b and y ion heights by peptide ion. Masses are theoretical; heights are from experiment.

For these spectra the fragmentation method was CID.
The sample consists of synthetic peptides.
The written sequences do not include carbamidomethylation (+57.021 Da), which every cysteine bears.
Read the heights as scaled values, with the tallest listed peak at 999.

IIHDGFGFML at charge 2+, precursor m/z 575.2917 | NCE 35
m=1036.492 h=10 y9
m=1018.482 h=529 b9
m=923.408 h=60 y8
m=887.441 h=889 b8
m=786.349 h=40 y7
m=740.373 h=70 b7
m=683.351 h=120 b6
m=671.322 h=30 y6
m=614.301 h=20 y5
m=536.283 h=70 b5
m=518.750 h=200 y9^2
m=509.744 h=999 b9^2
m=479.261 h=60 b4
m=467.232 h=40 y4
m=462.208 h=60 y8^2
m=444.224 h=210 b8^2
m=410.211 h=30 y3
m=364.234 h=60 b3
m=263.142 h=300 y2

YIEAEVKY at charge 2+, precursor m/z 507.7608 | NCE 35
m=851.451 h=30 y7
m=833.440 h=220 b7
m=738.367 h=999 y6
m=705.345 h=230 b6
m=609.324 h=190 y5
m=606.277 h=70 b5
m=538.287 h=50 y4
m=477.234 h=40 b4
m=417.224 h=70 b7^2
m=409.245 h=90 y3
m=406.197 h=80 b3
m=310.176 h=90 y2
m=277.155 h=300 b2
m=182.081 h=140 y1

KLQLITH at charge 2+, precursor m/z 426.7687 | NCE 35
m=724.435 h=999 y6
m=697.461 h=749 b6
m=611.351 h=549 y5
m=596.413 h=440 b5
m=483.293 h=509 y4
m=370.208 h=330 y3
m=362.721 h=30 y6^2
m=349.234 h=40 b6^2
m=306.179 h=20 y5^2
m=298.710 h=20 b5^2
m=257.124 h=559 y2
m=242.186 h=200 b2
m=156.077 h=899 y1

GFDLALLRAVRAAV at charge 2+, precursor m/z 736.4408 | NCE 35
m=1056.620 h=30 b10
m=957.552 h=30 b9
m=886.515 h=50 b8
m=855.552 h=10 y8
m=707.930 h=40 y13^2
m=677.901 h=140 b13^2
m=642.383 h=50 b12^2
m=634.396 h=60 y12^2
m=617.329 h=30 b6
m=606.864 h=150 b11^2
m=586.367 h=60 y6
m=576.882 h=999 y11^2
m=520.340 h=20 y10^2
m=515.330 h=30 y5
m=504.245 h=40 b5
m=484.822 h=10 y9^2
m=433.208 h=20 b4
m=416.262 h=20 y4
m=320.124 h=40 b3

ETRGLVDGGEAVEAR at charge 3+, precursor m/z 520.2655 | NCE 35
m=1085.522 h=40 b11
m=1014.485 h=40 b10
m=903.417 h=70 y9
m=885.442 h=70 b9
m=828.421 h=60 b8
m=788.390 h=80 y8
m=771.400 h=90 b7
m=731.368 h=110 y7
m=715.373 h=20 y14^2
m=692.839 h=30 b14^2
m=674.347 h=160 y6
m=664.849 h=649 y13^2
m=657.320 h=270 b13^2
m=656.373 h=200 b6
m=592.799 h=579 b12^2
m=586.799 h=50 y12^2
m=558.288 h=20 y11^2
m=557.304 h=50 b5
m=545.304 h=869 y5
m=543.265 h=799 b11^2
m=507.746 h=669 b10^2
m=501.746 h=150 y10^2
m=474.267 h=999 y4
m=452.212 h=150 y9^2
m=444.220 h=50 b4
m=443.225 h=130 b9^2
m=414.714 h=60 b8^2
m=394.698 h=90 y8^2
m=387.199 h=50 b3
m=386.203 h=40 b7^2
m=375.199 h=799 y3
m=366.188 h=60 y7^2
m=337.677 h=30 y6^2
m=328.690 h=70 b6^2
m=273.156 h=140 y5^2
m=246.156 h=190 y2
m=237.637 h=50 y4^2
m=231.098 h=10 b2
m=175.119 h=40 y1

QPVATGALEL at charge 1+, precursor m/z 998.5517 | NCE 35
m=870.493 h=28 y9
m=867.457 h=999 b9
m=773.440 h=69 y8
m=738.414 h=541 b8
m=674.372 h=291 y7
m=625.330 h=125 b7
m=603.335 h=222 y6
m=554.293 h=55 b6
m=502.287 h=55 y5
m=497.272 h=125 b5
m=396.224 h=69 b4
m=325.187 h=42 b3